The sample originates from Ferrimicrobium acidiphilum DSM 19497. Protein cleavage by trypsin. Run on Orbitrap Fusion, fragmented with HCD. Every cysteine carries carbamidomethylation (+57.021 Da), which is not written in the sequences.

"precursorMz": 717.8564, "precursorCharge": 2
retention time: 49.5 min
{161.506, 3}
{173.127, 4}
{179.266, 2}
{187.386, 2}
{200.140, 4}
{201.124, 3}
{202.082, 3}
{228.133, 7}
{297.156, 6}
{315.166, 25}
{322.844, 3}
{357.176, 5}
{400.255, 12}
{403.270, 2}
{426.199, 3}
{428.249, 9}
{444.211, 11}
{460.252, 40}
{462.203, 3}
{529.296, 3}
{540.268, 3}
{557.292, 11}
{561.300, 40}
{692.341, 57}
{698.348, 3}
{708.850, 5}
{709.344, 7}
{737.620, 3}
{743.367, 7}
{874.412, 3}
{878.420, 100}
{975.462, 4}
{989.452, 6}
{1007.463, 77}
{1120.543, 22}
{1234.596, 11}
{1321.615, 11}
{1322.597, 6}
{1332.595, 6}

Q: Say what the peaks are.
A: 460.252 y4 | 561.300 y5 +T | 692.341 y6 +M | 878.420 y7 +W | 1007.463 y8 +E | 1120.543 y9 +L | 1234.596 y10 +N | 1321.615 y11 +S | 201.124 b2 +IS | 315.166 b3 +N | 428.249 b4 +L | 557.292 b5 +E | 743.367 b6 +W | 874.412 b7 +M | 975.462 b8 +T | 989.452 y8-H2O | 297.156 b3-H2O | 540.268 b5-NH3 | 173.127 a2 | 400.255 a4 | 529.296 a5 | 708.850 prec-H2O++ | 709.344 prec-NH3++ | 200.140 int NL-CO | 202.082 int SN | 228.133 int NL | 357.176 int NLE | 444.211 int SNLE

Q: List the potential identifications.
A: {"ISNLEWMTPSTR": 0.99}

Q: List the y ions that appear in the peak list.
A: y4, y5, y6, y7, y8, y9, y10 and y11.